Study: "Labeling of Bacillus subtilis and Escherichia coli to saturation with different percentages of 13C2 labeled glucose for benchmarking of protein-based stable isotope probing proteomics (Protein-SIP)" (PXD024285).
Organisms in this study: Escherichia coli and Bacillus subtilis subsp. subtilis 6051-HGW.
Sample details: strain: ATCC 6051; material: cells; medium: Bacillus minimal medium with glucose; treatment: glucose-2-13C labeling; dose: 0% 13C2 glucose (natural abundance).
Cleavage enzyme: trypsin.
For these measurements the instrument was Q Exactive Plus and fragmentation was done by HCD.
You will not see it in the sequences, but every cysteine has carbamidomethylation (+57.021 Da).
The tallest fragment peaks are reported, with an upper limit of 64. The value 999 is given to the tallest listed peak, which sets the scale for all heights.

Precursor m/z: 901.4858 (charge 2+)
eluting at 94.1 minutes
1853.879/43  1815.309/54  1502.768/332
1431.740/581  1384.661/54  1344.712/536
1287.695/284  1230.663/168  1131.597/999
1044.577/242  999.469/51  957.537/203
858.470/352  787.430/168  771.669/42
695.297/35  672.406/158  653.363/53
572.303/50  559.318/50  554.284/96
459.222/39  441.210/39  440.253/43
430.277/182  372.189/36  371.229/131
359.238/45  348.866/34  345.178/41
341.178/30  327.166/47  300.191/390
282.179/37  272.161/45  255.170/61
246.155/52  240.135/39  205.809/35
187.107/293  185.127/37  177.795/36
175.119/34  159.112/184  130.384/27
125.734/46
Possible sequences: {"SVIASGGVSSVADLEALAR": "firm"}
Chemical formula: C76H132N22O28
Theoretical neutral mass: 1800.9581 Da
Precursor error: -0.6 ppm
Matched intensity: 89%
Bonds covered: 17 of 18
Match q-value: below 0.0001
Protein: 1-(5-phosphoribosyl)-5-[(5-phosphoribosylamino)methylideneamino] imidazole-4-carboxamide isomerase (hisA, O35006)
Location: 195-213
Stretches of unproven order: S1-V2
Peak identities:
1853.879/43(unassigned)  1815.309/54(unassigned)  1502.768/332(y16)
1431.740/581(y15)  1384.661/54(unassigned)  1344.712/536(y14)
1287.695/284(y13)  1230.663/168(y12)  1131.597/999(y11)
1044.577/242(y10)  999.469/51(unassigned)  957.537/203(y9)
858.470/352(y8)  787.430/168(y7)  771.669/42(unassigned)
695.297/35(unassigned)  672.406/158(y6)  653.363/53(b8-H2O)
572.303/50(b7)  559.318/50(y5)  554.284/96(b7-H2O)
459.222/39(unassigned)  441.210/39(unassigned)  440.253/43(b5-H2O)
430.277/182(y4)  372.189/36(unassigned)  371.229/131(b4)
359.238/45(y3)  348.866/34(unassigned)  345.178/41(internal-SSVA)
341.178/30(unassigned)  327.166/47(unassigned)  300.191/390(b3)
282.179/37(b3-H2O)  272.161/45(internal-IAS)  255.170/61(unassigned)
246.155/52(y2)  240.135/39(unassigned)  205.809/35(unassigned)
187.107/293(b2)  185.127/37(internal-IA)  177.795/36(unassigned)
175.119/34(y1)  159.112/184(a2)  130.384/27(unassigned)
125.734/46(unassigned)